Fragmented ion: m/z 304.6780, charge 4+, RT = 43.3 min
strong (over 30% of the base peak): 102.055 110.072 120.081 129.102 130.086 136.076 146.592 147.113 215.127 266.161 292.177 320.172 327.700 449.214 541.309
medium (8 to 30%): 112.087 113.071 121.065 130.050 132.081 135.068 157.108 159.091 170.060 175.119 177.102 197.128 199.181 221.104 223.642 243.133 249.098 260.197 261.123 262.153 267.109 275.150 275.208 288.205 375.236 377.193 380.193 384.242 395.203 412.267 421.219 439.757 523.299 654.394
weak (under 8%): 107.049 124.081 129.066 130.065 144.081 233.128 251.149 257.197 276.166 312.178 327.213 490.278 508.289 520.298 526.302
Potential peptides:
1) RYELLEHKK - 0.99
Chemical formula: C55H90N16O15; Share of listed intensity explained: 64%; Bonds covered: 7 of 8; Species: Homo sapiens; Measured neutral mass: 1214.683 Da; Residues the ladder does not order: R1-Y2
Labelled peaks: 102.055 Imm-E; 110.072 Imm-H; 112.087 Imm-R-NH3; 129.102 y1-H2O+; 130.086 y1-NH3+; 136.076 Imm-Y; 147.113 y1+; 243.133 internal EL; 249.098 internal EH-H2O; 257.197 y2-H2O+; 262.153 y4-H2O++; 266.161 internal HK; 267.109 internal EH; 275.208 y2+; 292.177 a2+; 320.172 b2+; 327.700 y5++; 375.236 y6-H2O++; 377.193 internal EHK-H2O; 380.193 internal LEH; 384.242 y6++; 395.203 internal EHK; 412.267 y3+; 421.219 a3+; 439.757 y7-H2O++; 449.214 b3+; 508.289 internal LEHK; 523.299 y4-H2O+; 541.309 y4+; 654.394 y5+

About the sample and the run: In terms of species, the sample is from Homo sapiens. Conditions of this sample: material: cell line; strain: SNU119. Cleavage enzyme: trypsin. Fragmentation was carried out by HCD.